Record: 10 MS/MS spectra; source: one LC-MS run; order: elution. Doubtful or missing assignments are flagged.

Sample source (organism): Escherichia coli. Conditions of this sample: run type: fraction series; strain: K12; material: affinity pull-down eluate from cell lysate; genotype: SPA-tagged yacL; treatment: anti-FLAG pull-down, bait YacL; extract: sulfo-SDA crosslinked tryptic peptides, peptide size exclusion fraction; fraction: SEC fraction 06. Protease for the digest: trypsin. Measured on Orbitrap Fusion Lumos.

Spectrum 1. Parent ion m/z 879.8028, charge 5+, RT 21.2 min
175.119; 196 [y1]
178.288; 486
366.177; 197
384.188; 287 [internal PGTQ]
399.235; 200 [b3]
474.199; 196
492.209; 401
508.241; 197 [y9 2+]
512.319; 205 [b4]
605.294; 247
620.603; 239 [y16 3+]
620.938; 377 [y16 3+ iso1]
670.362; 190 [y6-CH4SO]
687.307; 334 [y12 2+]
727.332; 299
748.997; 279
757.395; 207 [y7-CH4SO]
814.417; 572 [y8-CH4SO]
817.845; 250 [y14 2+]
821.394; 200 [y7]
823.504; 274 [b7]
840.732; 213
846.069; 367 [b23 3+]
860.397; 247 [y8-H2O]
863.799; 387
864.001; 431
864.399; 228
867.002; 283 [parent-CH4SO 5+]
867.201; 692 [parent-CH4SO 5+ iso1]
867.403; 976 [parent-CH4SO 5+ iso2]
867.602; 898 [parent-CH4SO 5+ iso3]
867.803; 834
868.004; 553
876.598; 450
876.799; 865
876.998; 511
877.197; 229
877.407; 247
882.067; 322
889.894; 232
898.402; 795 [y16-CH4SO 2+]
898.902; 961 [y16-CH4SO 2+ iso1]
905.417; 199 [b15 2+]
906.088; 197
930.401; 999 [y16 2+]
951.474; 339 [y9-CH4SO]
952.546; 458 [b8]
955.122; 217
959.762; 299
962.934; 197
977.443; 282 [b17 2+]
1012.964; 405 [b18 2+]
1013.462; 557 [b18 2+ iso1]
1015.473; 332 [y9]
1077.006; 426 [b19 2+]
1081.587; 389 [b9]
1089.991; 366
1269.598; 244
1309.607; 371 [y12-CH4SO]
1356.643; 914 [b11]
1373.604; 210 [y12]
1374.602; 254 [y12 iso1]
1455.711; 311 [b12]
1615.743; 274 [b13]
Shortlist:
  EIRIPTLEEC[Carbamidomethyl]DVC[Carbamidomethyl]HGSGAKPGTQPQTC[Carbamidomethyl]PTC[Carbamidomethyl]HGSGQVQM[Oxidation]R (confidence 90%)

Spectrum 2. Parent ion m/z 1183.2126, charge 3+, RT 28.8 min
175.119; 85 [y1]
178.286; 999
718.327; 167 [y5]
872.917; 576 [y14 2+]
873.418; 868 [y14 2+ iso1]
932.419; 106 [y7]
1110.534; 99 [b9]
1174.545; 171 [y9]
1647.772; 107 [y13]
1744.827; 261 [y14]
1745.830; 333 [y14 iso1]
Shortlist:
  LFNHLENNQSQSNGGYPPYNVELVDENHYR (confidence 60%)

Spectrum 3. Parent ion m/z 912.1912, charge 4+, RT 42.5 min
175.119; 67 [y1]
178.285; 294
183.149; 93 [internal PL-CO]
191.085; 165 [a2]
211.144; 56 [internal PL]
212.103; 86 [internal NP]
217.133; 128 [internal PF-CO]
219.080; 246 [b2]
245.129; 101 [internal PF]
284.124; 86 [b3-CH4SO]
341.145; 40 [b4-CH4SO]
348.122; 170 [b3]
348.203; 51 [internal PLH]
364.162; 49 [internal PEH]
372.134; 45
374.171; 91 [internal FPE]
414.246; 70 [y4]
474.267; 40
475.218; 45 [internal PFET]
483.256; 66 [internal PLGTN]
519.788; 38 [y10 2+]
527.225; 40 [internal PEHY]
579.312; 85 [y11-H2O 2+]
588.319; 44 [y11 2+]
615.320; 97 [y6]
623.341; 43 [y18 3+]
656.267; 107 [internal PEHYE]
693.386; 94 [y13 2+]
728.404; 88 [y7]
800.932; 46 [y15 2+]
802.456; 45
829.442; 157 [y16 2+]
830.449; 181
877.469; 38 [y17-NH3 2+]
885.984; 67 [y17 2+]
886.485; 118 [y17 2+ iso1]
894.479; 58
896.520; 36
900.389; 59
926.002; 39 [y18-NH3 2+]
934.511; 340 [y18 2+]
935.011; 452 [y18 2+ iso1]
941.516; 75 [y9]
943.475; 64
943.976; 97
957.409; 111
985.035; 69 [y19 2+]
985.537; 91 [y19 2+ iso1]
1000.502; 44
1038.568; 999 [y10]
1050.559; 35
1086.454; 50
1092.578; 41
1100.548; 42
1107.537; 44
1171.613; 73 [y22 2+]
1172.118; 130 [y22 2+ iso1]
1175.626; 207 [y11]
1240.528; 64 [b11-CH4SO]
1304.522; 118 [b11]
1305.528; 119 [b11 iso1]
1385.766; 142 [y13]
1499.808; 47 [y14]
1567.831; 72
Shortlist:
  M[Oxidation]AEGPFPEHYEPFETPLGTNPLHPNVISNPAAR (confidence 99%)

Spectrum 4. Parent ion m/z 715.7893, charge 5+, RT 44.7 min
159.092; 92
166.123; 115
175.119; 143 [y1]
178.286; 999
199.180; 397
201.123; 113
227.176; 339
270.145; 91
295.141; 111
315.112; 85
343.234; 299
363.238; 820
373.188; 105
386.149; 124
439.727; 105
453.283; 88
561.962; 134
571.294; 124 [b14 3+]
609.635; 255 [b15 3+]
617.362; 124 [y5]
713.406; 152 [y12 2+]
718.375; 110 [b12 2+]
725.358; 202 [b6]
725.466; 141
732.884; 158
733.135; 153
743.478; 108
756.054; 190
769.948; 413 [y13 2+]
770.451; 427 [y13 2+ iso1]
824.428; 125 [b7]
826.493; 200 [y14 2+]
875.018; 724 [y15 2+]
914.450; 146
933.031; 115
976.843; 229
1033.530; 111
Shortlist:
  DVRQPEVKEEKPEFDPILLRPVDDLELTVR (confidence 90%)

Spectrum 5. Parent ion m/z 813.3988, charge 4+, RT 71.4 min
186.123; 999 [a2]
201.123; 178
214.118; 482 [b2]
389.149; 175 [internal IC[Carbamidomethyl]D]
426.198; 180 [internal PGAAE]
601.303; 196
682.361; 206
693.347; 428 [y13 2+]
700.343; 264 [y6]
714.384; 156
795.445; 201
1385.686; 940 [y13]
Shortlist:
  NVIC[Carbamidomethyl]DIDGVLMHDNVAVPGAAEFLHGIMDK (confidence 60%)

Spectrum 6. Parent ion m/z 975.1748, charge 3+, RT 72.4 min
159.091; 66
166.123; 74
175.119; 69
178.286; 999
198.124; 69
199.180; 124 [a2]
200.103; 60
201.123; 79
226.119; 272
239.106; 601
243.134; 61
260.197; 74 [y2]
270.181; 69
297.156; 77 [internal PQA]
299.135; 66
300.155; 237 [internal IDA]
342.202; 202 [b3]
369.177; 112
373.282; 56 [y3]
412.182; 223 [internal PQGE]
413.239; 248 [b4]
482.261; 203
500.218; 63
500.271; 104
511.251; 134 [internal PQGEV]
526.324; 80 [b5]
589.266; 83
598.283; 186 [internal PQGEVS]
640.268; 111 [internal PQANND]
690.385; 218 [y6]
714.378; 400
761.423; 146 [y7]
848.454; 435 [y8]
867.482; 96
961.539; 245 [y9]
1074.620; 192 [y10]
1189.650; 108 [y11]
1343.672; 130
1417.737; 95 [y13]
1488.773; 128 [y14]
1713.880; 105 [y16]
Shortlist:
  IIDALSPQGEVSPQANNDLLSAGMELLK (confidence 99%)

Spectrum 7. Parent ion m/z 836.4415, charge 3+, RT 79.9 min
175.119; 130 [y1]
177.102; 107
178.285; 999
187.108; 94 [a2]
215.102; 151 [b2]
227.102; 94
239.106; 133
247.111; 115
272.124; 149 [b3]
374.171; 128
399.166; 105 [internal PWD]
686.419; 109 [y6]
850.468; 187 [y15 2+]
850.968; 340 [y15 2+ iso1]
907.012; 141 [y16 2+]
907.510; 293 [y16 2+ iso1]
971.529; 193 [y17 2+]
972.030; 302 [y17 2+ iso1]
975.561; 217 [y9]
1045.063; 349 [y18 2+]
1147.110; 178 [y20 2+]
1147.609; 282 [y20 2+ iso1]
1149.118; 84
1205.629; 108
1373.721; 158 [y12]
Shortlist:
  VDGFFEIGLRPWDFAAGELLVR (confidence 90%)

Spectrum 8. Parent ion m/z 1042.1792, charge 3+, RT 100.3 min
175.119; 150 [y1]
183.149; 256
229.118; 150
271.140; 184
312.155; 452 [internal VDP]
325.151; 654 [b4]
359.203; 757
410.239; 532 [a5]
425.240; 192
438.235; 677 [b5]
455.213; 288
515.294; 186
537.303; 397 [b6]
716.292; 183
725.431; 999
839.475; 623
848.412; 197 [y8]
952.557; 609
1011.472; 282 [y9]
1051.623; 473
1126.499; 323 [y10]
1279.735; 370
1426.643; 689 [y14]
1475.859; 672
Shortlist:
  [Gln->pyro-Glu]-QGVGLVVDPM[Oxidation]SLQYLVGGSVDYTEGLEGSR (confidence 90%)

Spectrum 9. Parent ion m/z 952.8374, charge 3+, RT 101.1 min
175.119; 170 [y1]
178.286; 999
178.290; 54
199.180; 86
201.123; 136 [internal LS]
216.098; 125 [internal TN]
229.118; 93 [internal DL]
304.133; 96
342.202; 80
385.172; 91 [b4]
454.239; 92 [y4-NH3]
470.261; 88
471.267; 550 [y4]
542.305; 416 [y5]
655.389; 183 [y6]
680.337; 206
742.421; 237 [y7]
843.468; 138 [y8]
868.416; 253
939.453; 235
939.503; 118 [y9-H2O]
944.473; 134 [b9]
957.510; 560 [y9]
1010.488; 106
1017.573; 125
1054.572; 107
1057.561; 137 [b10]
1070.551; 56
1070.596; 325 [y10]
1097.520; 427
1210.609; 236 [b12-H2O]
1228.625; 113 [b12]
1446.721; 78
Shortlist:
  APTDLSLM[Oxidation]VLGNMVTNLINTSIAPAQR (confidence 90%)

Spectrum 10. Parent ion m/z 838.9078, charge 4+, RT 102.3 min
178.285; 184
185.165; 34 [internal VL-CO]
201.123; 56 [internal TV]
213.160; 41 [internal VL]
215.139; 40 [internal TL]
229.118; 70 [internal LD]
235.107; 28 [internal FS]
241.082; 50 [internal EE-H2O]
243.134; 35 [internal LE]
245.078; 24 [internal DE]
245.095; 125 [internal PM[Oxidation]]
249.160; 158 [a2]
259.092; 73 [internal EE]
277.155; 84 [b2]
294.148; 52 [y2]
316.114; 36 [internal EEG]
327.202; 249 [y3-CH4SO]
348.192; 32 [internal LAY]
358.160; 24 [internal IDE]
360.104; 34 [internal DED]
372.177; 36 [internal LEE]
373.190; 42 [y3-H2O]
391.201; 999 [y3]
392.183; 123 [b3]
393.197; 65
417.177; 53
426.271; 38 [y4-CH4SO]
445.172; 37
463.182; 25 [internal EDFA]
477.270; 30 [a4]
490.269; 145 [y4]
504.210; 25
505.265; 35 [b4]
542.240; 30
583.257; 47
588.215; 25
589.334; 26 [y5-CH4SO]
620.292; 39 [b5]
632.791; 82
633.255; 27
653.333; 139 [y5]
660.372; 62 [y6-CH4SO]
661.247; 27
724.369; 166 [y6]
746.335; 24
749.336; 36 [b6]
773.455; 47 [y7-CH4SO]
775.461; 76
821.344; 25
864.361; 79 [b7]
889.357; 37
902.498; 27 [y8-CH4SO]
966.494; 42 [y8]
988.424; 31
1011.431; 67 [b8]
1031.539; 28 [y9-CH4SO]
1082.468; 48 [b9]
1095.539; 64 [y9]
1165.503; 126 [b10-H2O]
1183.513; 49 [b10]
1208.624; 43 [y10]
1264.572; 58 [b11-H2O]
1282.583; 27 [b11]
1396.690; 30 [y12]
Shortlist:
  YLDIDEDFATVLVEEGFSTLEELAYVPM[Oxidation]K (confidence 99%)